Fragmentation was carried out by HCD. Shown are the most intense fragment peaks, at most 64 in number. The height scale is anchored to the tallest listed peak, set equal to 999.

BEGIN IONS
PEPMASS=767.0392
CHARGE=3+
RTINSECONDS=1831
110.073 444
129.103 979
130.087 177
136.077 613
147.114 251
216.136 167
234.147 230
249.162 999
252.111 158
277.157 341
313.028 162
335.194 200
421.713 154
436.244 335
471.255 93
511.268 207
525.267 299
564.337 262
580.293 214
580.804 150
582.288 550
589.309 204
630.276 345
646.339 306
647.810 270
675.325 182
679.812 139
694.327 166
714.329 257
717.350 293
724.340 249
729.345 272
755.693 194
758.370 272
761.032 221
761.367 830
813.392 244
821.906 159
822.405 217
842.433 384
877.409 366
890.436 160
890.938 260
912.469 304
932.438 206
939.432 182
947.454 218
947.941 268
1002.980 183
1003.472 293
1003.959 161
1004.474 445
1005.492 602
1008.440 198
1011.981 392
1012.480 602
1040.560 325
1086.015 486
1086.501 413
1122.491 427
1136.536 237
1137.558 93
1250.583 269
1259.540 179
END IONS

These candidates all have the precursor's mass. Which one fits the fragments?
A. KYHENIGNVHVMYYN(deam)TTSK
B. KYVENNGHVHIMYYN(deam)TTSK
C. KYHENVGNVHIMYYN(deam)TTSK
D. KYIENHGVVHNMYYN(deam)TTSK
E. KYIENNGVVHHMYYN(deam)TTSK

KYIENHGVVHNMYYN(deam)TTSK, choice D. Matched b and y ions by option: 13 for A, 11 for B, 11 for C, 21 for D and 12 for E.

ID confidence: 99%
Assignments: imm. H = 110.07 | y(1)-18 = 129.10 | y(1)-17 = 130.09 | imm. Y = 136.08 | y(1) = 147.11 | y(2)-18 = 216.14 | y(2) = 234.15 | int(YI-28) = 249.16 | int(NH) = 252.11 | int(YI) = 277.16 | y(3) = 335.19 | b(7)^2 = 421.71 | y(4) = 436.24 | b(8)^2 = 471.26 | b(10)-17^2 = 580.80 | b(10)^2 = 589.31 | y(10)^2 = 630.28 | b(11)^2 = 646.34 | y(11)^2 = 679.81 | y(6) = 714.33 | y(18)^3 = 724.34 | y(12)^2 = 729.35 | prec-18^3 = 761.03 | prec-17^3 = 761.37 | b(7) = 842.43 | y(7) = 877.41 | b(15)^2 = 932.44 | y(16)-17^2 = 939.43 | y(16)^2 = 947.94 | y(17)^2 = 1004.47 | y(8) = 1008.44 | b(9) = 1040.56 | y(18)^2 = 1086.02 | y(9) = 1122.49 | y(10) = 1259.54